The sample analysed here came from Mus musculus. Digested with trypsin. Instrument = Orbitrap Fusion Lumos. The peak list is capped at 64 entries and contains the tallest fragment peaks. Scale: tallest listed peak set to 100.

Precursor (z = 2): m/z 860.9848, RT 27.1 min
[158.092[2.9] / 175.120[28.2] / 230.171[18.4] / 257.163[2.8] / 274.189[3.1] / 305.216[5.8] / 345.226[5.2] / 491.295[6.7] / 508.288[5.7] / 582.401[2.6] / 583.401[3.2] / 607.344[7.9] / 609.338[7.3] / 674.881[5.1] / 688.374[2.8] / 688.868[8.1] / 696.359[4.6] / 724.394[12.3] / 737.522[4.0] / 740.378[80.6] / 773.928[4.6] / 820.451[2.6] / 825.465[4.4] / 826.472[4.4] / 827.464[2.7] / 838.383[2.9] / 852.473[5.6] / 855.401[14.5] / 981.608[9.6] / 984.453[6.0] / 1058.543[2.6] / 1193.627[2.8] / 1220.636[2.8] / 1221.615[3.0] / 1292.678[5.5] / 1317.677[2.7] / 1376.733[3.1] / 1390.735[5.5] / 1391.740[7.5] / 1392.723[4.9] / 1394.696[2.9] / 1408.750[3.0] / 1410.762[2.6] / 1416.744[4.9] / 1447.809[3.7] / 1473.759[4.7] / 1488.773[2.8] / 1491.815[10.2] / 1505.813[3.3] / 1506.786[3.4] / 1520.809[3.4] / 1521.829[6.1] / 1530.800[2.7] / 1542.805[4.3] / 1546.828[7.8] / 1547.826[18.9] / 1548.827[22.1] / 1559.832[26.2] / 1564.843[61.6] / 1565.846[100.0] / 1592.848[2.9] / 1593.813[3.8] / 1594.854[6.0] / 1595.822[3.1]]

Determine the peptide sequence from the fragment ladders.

Neutral mass 1719.955 Da (precursor m/z 860.9848, 2+).

From a start of water plus a proton (19.018), the y ions read from the C-terminal end:
y1 175.120: +156.102 = R
y2 274.189: +99.069 = V
y3 345.226: +71.037 = A
y4 508.288: +163.062 = Y
y5 609.338: +101.050 = T
y6 740.378: +131.040 = M
y7 855.401: +115.023 = D
y8 984.453: +129.052 = E
Taking the last y ion from MH+ leaves 736.51 = K(+304.21) with the terminal +304.21

b series | from N-terminus | start H+ (1.007):
b1 737.522: +736.515 = K(+304.21) with the terminal +304.21
b(n) 1376.733: +639.211 = an unread stretch
b(n) 1546.828: +170.095 = possibly A + V, or G + L/I (order not shown)
What is left from the last b ion to MH+ less water: 156.12 = R

The spectrum matches [+304.2071]-K[+304.2071]EDMTYAVR, whose calculated mass is 1719.947 Da.

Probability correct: 99%
Annotated peaks: 158.09 is y1-NH3, 175.12 is y1, 257.16 is y2-NH3, 274.19 is y2, 305.22 is tag ion, 345.23 is y3, 508.29 is y4, 607.34 is b5^2+, 609.34 is y5, 688.87 is b6^2+, 724.39 is b7^2+, 737.52 is b1, 740.38 is y6, 773.93 is b8^2+, 838.38 is y7-NH3, 852.47 is prec-NH3^2+, 855.40 is y7, 984.45 is y8, 1376.73 is b6, 1546.83 is b8